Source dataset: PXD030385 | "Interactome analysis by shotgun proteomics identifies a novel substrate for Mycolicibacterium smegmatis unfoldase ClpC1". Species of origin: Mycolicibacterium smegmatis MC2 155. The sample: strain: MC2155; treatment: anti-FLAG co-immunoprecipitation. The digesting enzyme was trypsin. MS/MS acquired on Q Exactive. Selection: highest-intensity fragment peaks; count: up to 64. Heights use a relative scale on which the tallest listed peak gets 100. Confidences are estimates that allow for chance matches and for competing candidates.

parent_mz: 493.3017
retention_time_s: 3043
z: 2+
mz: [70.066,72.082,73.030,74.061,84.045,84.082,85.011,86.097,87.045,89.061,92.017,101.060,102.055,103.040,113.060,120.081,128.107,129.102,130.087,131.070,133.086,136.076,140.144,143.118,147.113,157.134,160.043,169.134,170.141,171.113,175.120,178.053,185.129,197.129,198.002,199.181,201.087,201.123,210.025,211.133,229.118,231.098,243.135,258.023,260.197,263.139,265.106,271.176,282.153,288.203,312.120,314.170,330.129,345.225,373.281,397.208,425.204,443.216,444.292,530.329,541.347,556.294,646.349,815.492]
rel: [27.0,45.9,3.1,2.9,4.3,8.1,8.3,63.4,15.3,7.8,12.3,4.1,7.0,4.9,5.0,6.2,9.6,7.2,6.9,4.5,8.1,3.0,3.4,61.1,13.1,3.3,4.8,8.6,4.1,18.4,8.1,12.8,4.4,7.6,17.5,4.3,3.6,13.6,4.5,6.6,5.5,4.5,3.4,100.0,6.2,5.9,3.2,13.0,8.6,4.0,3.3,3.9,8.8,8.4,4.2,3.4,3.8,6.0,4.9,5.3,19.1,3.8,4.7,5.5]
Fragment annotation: 147.113 [y1]; 260.197 [y2]; 373.281 [y3]; 815.492 [y7]; 171.113 [b2]; 129.102 [y1-H2O]; 130.087 [y1-NH3]; 143.118 [a2]; 312.120 [internal EEA-H2O]; 314.170 [internal EAL]; 330.129 [internal EEA]; 443.216 [internal EEAL]; 72.082 [immonium V]; 84.045 [immonium E-H2O]; 84.082 [immonium K-NH3]; 86.097 [immonium L/I]; 102.055 [immonium E]
ID: AVEEALLIK
ID confidence: 0.98
Error: +3.3 ppm | Share of listed intensity explained: 39% | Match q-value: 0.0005 | From protein: Electron transfer flavoprotein subunit beta (etfB, I7G6A9) | Protein positions: 43-51 | Taxon: Mycolicibacterium smegmatis | Measured neutral mass: 984.589 Da | Residues the ladder does not order: A1-V2, E3-L6